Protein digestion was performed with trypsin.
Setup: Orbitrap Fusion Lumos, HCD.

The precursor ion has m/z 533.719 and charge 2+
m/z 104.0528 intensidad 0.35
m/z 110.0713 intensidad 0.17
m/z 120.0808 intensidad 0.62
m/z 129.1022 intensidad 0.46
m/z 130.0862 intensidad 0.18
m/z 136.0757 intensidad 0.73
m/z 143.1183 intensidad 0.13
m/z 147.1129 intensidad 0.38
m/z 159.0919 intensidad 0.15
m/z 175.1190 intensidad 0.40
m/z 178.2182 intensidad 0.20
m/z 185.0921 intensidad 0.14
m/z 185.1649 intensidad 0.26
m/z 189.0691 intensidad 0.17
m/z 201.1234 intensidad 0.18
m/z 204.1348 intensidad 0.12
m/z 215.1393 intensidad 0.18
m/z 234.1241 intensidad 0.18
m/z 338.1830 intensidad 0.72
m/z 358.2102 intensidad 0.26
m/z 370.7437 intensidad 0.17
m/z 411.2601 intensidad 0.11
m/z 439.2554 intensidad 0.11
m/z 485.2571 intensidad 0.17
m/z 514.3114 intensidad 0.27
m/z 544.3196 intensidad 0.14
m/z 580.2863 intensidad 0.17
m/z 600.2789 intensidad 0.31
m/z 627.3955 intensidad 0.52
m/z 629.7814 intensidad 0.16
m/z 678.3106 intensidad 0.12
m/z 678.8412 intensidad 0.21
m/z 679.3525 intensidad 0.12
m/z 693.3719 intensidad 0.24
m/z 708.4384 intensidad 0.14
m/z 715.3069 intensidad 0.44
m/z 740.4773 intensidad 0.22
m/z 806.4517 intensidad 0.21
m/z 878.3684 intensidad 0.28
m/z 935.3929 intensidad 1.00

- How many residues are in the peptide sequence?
  8 amino acid residues.

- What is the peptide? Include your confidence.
  MGYDFDYR, probability 0.99

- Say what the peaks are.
  * 175.1190 = y1
* 338.1830 = y2
* 600.2789 = y4
* 715.3069 = y5
* 878.3684 = y6
* 935.3929 = y7
* 189.0691 = b2
* 104.0528 = immonium M
* 120.0808 = immonium F
* 136.0757 = immonium Y

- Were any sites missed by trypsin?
  Missed sites: 0.

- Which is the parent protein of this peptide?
  Adenylate cyclase type 9 (ADCY9, O60503), residues 1219 to 1226.

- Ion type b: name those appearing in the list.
  b2.

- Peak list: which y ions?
  y1, y2, y4, y5, y6 and y7.